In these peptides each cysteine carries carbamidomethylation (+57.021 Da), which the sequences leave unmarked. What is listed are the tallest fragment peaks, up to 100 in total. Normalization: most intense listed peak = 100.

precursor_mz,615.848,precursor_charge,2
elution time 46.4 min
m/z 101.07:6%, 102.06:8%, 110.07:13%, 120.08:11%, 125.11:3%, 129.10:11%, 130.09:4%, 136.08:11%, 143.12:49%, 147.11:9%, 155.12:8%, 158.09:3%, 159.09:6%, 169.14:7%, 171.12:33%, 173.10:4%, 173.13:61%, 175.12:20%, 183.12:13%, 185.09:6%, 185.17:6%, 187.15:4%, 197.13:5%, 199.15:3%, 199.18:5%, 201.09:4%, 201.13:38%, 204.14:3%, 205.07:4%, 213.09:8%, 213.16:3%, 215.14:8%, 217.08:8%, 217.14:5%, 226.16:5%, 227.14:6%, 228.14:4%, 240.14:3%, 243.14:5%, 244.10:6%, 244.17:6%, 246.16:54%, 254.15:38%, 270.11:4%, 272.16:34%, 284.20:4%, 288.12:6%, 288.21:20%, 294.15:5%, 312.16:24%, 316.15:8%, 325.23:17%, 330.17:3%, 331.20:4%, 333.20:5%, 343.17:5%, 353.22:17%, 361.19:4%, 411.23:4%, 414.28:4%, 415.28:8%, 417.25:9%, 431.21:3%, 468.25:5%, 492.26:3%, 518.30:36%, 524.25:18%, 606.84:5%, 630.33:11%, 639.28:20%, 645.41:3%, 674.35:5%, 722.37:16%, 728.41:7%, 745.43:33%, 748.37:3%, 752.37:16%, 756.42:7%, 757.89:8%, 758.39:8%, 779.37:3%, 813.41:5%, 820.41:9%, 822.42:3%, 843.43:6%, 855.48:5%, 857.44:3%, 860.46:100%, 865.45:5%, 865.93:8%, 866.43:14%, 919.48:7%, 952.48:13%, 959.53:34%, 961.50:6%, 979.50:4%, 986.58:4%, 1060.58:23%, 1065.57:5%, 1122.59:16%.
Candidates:
1. GLTVDQVTELR	secure
Elemental formula: C52H91N15O19
Calculated mass: 1229.6616 Da
Explained intensity: 45%
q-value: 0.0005
From protein: Large ribosomal subunit protein uL10 (rplJ, A0AAW9JVB0)
Observed mass: 1229.681 Da
Peak identities: 175.12 is y1, 288.21 is y2, 417.25 is y3, 518.30 is y4, 745.43 is y6, 860.46 is y7, 959.53 is y8, 1060.58 is y9, 171.12 is b2, 272.16 is b3, 158.09 is y1-17, 728.41 is y6-17, 843.43 is y7-17, 254.15 is b3-18, 353.22 is b4-18, 468.25 is b5-18, 143.12 is a2, 244.17 is a3, 606.84 is precursor-18^2, 187.15 is int LT-28, 197.13 is int LT-18, 215.14 is int LT, 228.14 is int QV, 243.14 is int EL, 244.10 is int DQ, 316.15 is int TVD, 343.17 is int VDQ, 101.07 is imm. Q, 102.06 is imm. E
Likely co-fragmented peptide: LSEAPSHGLSIIDYDAR (3+, m/z 615.32): 201.13 is b2, 246.16 is y2, 330.17 is b3, 361.19 is y3, 524.25 is y4, 639.28 is y5, 752.37 is y6, 865.45 is y7, 952.48 is y8, 979.50 is b10, 1065.57 is y9, 1122.59 is y10

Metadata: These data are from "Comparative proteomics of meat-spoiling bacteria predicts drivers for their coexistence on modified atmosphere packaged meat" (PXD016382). Proteins were proteolysed with trypsin. The instrument in this experiment was Q Exactive HF-X; ions were fragmented by HCD.